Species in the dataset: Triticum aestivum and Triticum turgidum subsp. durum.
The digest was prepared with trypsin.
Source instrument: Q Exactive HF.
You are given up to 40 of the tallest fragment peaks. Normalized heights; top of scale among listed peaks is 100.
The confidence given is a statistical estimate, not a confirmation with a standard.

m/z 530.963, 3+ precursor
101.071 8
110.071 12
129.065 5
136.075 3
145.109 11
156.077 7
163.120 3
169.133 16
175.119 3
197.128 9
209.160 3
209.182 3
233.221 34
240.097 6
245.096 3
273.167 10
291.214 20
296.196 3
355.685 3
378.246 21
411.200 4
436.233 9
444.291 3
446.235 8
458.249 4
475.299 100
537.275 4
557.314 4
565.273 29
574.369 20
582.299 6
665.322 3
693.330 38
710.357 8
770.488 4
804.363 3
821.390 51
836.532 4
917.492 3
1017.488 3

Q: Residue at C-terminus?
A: K, lysine.

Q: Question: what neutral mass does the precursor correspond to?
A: Take the m/z, subtract 1.00728, multiply what remains by 3, and you get 1589.867 Da.

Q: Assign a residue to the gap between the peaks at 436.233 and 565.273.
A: Gap 129.040: glutamate (E), residue mass 129.043.

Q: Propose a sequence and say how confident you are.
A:
1. (+144.10)-QYEQQPVVPSK(+144.10), 99%

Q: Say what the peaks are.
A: 291.214 [y1], 378.246 [y2], 475.299 [y3], 574.369 [y4], 770.488 [y6], 273.167 [b1], 436.233 [b2], 565.273 [b3], 693.330 [b4], 821.390 [b5], 804.363 [b5-NH3], 537.275 [a3], 169.133 [int(PV-CO)], 197.128 [int(PV)], 296.196 [int(PVV)], 101.071 [imm Q], 136.075 [imm Y], 145.109 [cleaved tag]

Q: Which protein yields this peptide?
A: High molecular weight glutenin subunit 1Bx20 (glu-B1x, Q8RVX0, Triticum turgidum), residues 69 to 79; it is shared, with other genes numbering 14.